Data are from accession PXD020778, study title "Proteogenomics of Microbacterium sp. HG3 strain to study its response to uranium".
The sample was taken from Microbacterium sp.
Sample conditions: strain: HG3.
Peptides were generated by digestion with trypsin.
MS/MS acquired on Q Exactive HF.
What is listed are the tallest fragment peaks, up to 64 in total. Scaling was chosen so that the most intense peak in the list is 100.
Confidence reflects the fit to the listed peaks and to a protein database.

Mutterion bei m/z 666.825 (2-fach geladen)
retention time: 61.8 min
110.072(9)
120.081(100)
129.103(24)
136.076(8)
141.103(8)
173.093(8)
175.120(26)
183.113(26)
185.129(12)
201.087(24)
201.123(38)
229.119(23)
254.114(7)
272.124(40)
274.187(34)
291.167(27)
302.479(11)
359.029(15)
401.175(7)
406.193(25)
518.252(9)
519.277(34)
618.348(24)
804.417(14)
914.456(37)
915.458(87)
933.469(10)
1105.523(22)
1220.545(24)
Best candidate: EAAFPALDEDVR (very high, 99%)
Modified residues: none
Elemental formula: C58H89N15O21
Calculated mass: 1331.6357 Da
Cleavages seen: 6 of 11
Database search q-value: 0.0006
Precursor neutral mass: 1331.635 Da
Stretches of unproven order: E1-A2, P5-D8, E9-D10
Fragment annotation: 120.08 = Imm-F, 272.12 = b3, 914.46 = y8, 274.19 = y2, 175.12 = y1, 201.09 = b2, 518.25 = y4, 173.09 = a2, 254.11 = b3-H2O
Likely interfering peptide: LDGDEWVIDGSK, charge 2, m/z 667.32; its peaks: 229.12 = b2, 291.17 = y3, 406.19 = y4, 519.28 = y5, 618.35 = y6, 933.47 = y8, 1220.55 = y11